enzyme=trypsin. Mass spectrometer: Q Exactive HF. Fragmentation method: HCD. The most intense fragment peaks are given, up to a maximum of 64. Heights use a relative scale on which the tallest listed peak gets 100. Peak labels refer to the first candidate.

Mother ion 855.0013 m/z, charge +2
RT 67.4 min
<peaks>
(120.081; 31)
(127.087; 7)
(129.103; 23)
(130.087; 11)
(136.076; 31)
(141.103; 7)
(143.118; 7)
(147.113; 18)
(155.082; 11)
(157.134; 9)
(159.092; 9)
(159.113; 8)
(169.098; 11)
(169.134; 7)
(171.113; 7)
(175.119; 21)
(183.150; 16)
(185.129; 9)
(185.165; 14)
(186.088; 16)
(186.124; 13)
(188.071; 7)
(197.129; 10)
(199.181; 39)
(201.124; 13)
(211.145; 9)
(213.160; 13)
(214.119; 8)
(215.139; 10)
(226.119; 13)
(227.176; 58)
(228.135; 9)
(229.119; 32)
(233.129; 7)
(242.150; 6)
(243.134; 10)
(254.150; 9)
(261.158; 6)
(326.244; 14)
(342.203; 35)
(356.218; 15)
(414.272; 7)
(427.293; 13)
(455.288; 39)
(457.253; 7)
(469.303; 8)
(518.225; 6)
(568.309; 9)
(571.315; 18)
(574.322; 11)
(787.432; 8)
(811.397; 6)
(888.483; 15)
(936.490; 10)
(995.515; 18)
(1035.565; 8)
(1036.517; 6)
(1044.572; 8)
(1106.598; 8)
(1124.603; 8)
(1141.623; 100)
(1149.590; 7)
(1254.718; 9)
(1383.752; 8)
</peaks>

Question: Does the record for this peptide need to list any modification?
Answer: No, none to report.

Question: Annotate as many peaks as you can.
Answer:
y1 147.113
y5 574.322
y7 787.432
y8 888.483
y10 1044.572
y11 1141.623
y11²⁺ 571.315
y12 1254.718
y13 1383.752
b2 227.176
b3 326.244
b4 455.288
y1-H2O 129.103
y1-NH3 130.087
y11-NH3 1124.603
a2 199.181
a4 427.293
int PGV 254.150
int IVE 342.203
int PGVTNV 568.309

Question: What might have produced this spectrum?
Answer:
1) LIVELPGVTNVNEAIK	0.99

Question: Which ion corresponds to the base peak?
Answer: The ion y11 accounts for m/z 1141.623: the last 11 residues (PGVTNVNEAIK), charge 1+.

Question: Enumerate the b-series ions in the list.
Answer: b2, b3 and b4.

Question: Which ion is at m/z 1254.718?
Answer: m/z 1254.718, ion y12, the last 12 residues (LPGVTNVNEAIK), charge 1+.

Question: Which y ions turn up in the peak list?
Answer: y1, y5, y7, y8, y10, y11, y12 and y13.